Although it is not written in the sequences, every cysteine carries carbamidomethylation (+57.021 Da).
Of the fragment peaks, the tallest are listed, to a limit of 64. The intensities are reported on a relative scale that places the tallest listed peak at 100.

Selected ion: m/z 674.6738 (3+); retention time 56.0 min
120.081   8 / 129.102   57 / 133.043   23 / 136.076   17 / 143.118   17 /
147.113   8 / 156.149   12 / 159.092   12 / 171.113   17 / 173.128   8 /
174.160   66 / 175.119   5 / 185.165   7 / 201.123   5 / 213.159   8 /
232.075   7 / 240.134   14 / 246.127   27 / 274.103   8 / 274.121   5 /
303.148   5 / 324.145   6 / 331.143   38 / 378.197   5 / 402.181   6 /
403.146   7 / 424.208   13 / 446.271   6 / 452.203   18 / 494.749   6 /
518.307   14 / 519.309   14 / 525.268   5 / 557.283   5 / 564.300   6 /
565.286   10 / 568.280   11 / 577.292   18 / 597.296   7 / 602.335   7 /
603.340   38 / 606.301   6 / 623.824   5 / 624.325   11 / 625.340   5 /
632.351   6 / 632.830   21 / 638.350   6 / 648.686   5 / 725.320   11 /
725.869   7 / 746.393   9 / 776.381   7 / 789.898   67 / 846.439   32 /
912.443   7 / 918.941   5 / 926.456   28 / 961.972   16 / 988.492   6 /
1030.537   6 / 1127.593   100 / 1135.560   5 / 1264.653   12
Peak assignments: {"175.119": "y(1) +R", "446.271": "y(4) +TVA", "632.351": "y(5) +W", "746.393": "y(6) +N", "1030.537": "y(9) +ANV", "1127.593": "y(10) +P", "564.300": "y(10)^2", "1264.653": "y(11) +H", "632.830": "y(11)^2", "725.869": "y(12)^2 +W", "789.898": "y(14)^2 +GA", "846.439": "y(15)^2 +I", "926.456": "y(16)^2 +C", "961.972": "y(17)^2 +A", "171.113": "b(2) +VA", "331.143": "b(3) +C", "623.824": "y(11)-H2O^2", "143.118": "a(2)", "303.148": "a(3)", "173.128": "internal TV-CO", "201.123": "internal TV", "232.075": "internal AC", "246.127": "internal CI-CO", "274.121": "internal CI", "324.145": "internal WH", "402.181": "internal ACIG", "452.203": "internal GAWH", "133.043": "imm(C(cam))", "159.092": "imm(W)"}
Candidates:
#1 VACIGAWHPANVNWTVAR	99%
Modifications: only the fixed ones
Formula: C91H136N28O23S
Calculated mass: 2021.0054 Da
Intensity explained: 54%
Cleavages seen: 12 of 17
Observed mass: 2021.000 Da
Residues whose order the peaks leave open: G5-A6, A10-V12, T15-A17

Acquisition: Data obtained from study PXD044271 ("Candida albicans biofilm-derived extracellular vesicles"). Source organism: Candida albicans. Recorded for this sample: strain: SC5314; material: biofilm-derived extracellular vesicles; medium: RPMI 1640 with HEPES; time: 48 h biofilm growth. Peptides were produced with trypsin as the protease. MS/MS acquired on Q Exactive HF.